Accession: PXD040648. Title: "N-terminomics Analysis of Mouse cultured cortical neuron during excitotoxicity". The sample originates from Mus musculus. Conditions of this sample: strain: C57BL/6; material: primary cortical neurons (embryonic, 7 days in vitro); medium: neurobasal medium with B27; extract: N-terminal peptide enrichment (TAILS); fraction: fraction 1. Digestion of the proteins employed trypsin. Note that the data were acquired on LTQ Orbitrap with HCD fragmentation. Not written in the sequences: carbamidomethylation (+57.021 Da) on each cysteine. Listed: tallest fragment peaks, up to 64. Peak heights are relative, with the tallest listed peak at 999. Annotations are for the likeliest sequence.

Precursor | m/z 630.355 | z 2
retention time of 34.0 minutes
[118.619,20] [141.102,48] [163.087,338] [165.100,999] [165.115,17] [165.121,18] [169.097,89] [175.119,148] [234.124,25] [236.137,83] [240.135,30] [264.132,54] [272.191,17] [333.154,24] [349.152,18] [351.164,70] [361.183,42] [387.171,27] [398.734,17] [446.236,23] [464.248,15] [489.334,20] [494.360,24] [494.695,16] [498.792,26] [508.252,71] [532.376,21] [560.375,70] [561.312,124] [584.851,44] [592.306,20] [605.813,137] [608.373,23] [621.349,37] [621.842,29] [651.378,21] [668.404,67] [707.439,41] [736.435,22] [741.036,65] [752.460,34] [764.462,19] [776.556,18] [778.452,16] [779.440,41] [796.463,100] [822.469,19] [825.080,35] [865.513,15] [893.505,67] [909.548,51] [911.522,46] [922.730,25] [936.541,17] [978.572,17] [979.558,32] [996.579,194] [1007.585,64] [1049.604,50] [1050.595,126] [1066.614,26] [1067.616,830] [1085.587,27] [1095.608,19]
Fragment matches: y1 +R (175.119) | y3 +GE (361.183) | y4 +F (508.252) | y5 +K[+32.0564] (668.404) | y6 +Q (796.463) | y6 2+ (398.734) | y7 +I (909.548) | y8 +S (996.579) | y8 2+ (498.792) | y9 +A (1067.616) | b2 +[+32.0564]-CA (264.132) | b3 +S (351.164) | b4 +I (464.248) | b5 +Q (592.306) | b6 +K[+32.0564] (752.460) | b9 +FGE (1085.587) | y5-NH3 (651.378) | y6-H2O (778.452) | y6-NH3 (779.440) | y8-H2O (978.572) | y8-NH3 (979.558) | y9-H2O (1049.604) | y9-NH3 (1050.595) | b3-H2O (333.154) | b4-H2O (446.236) | a1 (165.100) | a2 (236.137) | precursor-H2O 2+ (621.349) | precursor-NH3 2+ (621.842) | internal-SIQK[+32.0564] (489.334)
Candidate: [+32.0564]-CASIQK[+32.0564]FGER
How sure: uncertain, 45%
Other contenders: [+32.0564]-CASLQK[+32.0564]FGER, uncertain, 45%
I/L variants: identical fragment masses.
Precursor neutral mass: 1258.695 Da